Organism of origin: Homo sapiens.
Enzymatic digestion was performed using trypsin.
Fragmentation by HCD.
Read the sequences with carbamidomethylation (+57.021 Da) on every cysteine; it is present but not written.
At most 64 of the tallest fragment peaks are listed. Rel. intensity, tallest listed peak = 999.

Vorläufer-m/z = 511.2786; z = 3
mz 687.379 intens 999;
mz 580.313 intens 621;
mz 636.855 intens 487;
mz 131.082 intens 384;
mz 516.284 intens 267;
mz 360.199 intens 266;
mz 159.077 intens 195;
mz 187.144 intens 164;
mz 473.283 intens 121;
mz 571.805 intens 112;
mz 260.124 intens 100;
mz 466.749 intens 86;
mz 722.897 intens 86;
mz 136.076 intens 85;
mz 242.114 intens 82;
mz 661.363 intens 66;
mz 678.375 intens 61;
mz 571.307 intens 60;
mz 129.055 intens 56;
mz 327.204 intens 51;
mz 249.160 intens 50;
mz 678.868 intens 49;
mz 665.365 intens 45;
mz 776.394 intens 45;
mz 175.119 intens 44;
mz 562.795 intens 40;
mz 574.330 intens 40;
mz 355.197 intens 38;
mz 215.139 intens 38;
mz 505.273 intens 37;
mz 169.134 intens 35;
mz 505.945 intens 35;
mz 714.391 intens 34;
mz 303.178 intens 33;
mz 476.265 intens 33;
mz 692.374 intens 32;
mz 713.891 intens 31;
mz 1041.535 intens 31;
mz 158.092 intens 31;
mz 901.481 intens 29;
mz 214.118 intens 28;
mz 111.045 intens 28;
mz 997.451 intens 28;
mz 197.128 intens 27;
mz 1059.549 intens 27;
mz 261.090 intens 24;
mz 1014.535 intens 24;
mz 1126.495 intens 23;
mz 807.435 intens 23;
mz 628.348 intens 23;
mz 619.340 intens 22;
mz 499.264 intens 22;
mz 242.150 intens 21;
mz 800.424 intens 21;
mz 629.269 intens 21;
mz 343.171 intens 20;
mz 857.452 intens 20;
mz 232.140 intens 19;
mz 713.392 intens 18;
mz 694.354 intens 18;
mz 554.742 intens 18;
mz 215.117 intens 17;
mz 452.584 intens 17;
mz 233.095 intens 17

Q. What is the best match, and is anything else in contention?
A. SATLQVRDSTLGAGR
Estimated confidence: 99%

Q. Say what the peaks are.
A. 131.082 (a2+), 158.092 (y1-NH3+), 159.077 (b2+), 175.119 (y1+), 187.144 (internal TL-CO), 197.128 (internal TL-H2O), 215.117 (y2-NH3+), 215.139 (internal TL), 232.140 (y2+), 242.114 (b3-H2O+), 242.150 (internal LQ), 260.124 (b3+), 303.178 (y3+), 343.171 (y4-NH3+), 355.197 (b4-H2O+), 360.199 (y4+), 466.749 (y9++), 473.283 (y5+), 499.264 (internal QVRD), 505.273 (p-H2O+++), 516.284 (y10++), 571.307 (y11-H2O++), 571.805 (y11-NH3++), 574.330 (y6+), 580.313 (y11++), 628.348 (y12-NH3++), 636.855 (y12++), 661.363 (y7+), 678.375 (y13-H2O++), 678.868 (y13-NH3++), 687.379 (y13++), 713.891 (y14-H2O++), 714.391 (y14-NH3++), 722.897 (y14++), 776.394 (y8+), 1014.535 (y10-NH3+), 1041.535 (b10-H2O+), 1059.549 (b10+)

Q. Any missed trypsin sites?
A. It contains 1, located after R7.